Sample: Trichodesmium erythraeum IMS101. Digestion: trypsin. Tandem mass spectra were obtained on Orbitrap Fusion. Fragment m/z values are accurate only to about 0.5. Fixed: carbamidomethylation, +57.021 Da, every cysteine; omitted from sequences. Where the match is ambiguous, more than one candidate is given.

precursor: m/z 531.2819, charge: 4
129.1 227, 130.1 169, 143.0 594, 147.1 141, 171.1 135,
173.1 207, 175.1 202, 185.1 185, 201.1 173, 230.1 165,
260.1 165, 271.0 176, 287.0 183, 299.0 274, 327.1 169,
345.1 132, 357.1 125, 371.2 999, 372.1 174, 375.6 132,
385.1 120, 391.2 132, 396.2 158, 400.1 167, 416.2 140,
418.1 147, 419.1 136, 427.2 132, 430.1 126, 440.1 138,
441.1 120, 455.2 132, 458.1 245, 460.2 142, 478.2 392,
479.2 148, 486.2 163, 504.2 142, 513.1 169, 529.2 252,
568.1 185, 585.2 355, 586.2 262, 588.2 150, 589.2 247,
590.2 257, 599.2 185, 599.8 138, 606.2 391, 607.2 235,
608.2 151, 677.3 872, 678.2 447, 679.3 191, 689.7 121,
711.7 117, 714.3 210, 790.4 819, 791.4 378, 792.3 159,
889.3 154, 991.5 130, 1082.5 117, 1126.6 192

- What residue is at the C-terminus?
  Lysine, written K.

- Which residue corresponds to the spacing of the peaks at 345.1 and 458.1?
  A gap of 113.0 fits leucine or isoleucine (L/I), residue mass 113.1.

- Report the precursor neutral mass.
  2121.098 Da [(m/z − 1.00728) × 4].

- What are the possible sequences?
  - TKDIAGDGTTTATVLAQSMIK [99%]

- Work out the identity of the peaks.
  {"147.1": "y1", "260.1": "y2", "391.2": "y3", "478.2": "y4", "606.2": "y5", "677.3": "y6", "790.4": "y7", "230.1": "b2", "345.1": "b3", "173.1": "b3^2", "458.1": "b4", "529.2": "b5", "460.2": "y4-18", "588.2": "y5-18", "589.2": "y5-17", "327.1": "b3-18", "440.1": "b4-18", "714.3": "b15-18^2", "430.1": "b9^2 or a4", "889.3": "y8 or y18^2", "479.2": "y4 isotope", "678.2": "y6 isotope", "791.4": "y7 isotope"}

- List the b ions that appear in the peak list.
  b2, b3, b4 and b5.